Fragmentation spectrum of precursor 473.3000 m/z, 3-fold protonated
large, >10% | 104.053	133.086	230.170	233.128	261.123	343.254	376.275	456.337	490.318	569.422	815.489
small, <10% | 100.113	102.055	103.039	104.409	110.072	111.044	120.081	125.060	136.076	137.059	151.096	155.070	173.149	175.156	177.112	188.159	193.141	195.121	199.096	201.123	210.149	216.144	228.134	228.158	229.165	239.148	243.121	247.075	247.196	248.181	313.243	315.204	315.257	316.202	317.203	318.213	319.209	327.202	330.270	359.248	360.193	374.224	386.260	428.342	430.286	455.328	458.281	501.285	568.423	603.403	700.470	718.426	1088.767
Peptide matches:
1) [+229.1629]-ILLMDLNK[+229.1629] (confidence 99%)
Elemental formula: C59[13C]8H118N12[15N]2O16S | Precursor error: +0.1 ppm | Share of listed intensity explained: 62% | Backbone bonds with an ion: 7 of 7 | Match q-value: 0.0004 | Source protein: Paraoxonase (PON1, Q2KIW1) | Residues: 85-92 | Species: Bos taurus | Observed mass: 1416.878 Da | Residues the ladder does not order: none
Fragment matches:
376.275	y1
490.318	y2
603.403	y3
718.426	y4
343.254	b1
456.337	b2
569.422	b3
815.489	b5
359.248	y1-NH3
315.257	a1
428.342	a2
228.134	internal-LN
247.075	internal-MD
104.053	Imm-M
230.170	intact tag

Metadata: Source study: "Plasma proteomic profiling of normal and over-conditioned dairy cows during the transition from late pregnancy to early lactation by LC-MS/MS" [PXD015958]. Derived from Bos taurus. Sample details: strain: Holstein; material: blood plasma. Proteins were digested with trypsin. Mass spectrometer used: Q Exactive Plus.